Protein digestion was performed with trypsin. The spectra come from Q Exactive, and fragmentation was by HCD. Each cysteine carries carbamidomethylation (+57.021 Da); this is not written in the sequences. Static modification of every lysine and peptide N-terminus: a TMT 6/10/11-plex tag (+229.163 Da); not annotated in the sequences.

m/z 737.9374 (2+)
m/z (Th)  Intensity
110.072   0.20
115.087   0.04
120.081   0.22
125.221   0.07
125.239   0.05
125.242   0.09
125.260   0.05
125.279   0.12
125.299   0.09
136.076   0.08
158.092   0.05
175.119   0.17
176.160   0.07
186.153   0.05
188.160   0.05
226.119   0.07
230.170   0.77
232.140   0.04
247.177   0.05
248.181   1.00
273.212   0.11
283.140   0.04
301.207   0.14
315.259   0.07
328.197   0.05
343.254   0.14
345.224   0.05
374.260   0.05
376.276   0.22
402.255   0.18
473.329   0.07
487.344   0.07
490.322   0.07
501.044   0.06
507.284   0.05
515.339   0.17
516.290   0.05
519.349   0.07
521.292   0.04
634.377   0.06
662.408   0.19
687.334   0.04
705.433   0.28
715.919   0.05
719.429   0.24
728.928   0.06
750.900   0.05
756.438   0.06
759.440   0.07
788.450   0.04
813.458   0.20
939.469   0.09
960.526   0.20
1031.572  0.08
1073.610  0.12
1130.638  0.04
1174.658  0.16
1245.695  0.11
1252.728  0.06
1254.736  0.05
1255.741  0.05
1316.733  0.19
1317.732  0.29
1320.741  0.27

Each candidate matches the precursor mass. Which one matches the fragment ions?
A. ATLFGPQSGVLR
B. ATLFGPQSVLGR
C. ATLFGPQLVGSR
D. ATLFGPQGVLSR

Choice B (ATLFGPQSVLGR).

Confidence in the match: 0.90
Peak assignments: 120.081: imm. F, 158.092: y1-NH3, 175.119: y1, 230.170: intact tag, 232.140: y2, 273.212: a1, 283.140: internal GPQ, 301.207: b1, 328.197: y3-NH3, 345.224: y3, 374.260: a2, 402.255: b2, 487.344: a3, 515.339: b3, 662.408: b4, 719.429: b5, 728.928: prec-H2O++, 756.438: y7, 813.458: y8, 960.526: y9, 1031.572: b8, 1073.610: y10, 1130.638: b9, 1174.658: y11